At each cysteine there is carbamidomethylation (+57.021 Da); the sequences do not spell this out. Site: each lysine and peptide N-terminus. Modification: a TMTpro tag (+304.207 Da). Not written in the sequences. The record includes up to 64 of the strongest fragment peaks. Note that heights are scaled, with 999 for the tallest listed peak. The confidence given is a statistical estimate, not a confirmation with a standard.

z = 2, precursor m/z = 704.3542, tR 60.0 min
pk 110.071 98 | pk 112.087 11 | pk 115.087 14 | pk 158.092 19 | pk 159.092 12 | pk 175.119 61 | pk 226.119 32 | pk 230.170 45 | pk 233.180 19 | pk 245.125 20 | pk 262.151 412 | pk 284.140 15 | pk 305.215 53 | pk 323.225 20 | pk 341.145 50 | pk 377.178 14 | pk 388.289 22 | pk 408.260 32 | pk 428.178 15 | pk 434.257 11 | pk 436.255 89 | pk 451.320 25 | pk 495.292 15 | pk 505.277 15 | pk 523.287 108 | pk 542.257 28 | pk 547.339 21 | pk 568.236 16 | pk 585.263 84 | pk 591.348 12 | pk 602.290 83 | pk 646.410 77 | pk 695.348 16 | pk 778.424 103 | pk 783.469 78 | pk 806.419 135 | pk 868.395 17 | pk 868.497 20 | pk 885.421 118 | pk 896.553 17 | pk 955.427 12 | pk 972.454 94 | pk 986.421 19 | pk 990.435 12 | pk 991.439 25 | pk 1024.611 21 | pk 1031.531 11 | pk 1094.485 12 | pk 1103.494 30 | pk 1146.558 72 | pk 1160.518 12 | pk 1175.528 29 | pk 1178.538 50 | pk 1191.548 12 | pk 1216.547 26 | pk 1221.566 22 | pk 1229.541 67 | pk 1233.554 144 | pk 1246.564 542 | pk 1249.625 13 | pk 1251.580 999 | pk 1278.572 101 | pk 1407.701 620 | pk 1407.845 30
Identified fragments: 112.087 immonium R-NH3; 158.092 y(1)-NH3; 159.092 immonium W; 175.119 y(1); 245.125 y(2)-NH3; 262.151 y(2); 305.215 tag ion; 341.145 PQD internal; 377.178 y(3); 408.260 a(1); 428.178 PQDS internal; 436.255 b(1); 495.292 a(2); 505.277 b(2)-H2O; 523.287 b(2); 585.263 y(5)-NH3; 602.290 y(5); 695.348 precursor-H2O++; 778.424 a(4); 806.419 b(4); 868.395 y(7)-NH3; 885.421 y(7); 955.427 y(8)-NH3; 972.454 y(8); 1031.531 b(6); 1146.558 b(7); 1407.701 precursor
Peptide call: MSPWPQDSR
Match probability: 99%
Other possibilities: none close
Elemental formula: C55[13C]7H95N15[15N]2O18S
Error: +0.1 ppm
Bond coverage: 6 of 8
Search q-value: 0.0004
Residues whose order the peaks leave open: P3-W4, P5-Q6

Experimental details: The sample was obtained from Rattus norvegicus. The sample: material: hippocampus; time: young adult (8 weeks old at start); tmt mix: ethanol gavage and water gavage rats; fraction: 4. Digestion: trypsin. What were the spectra measured on? Q Exactive HF.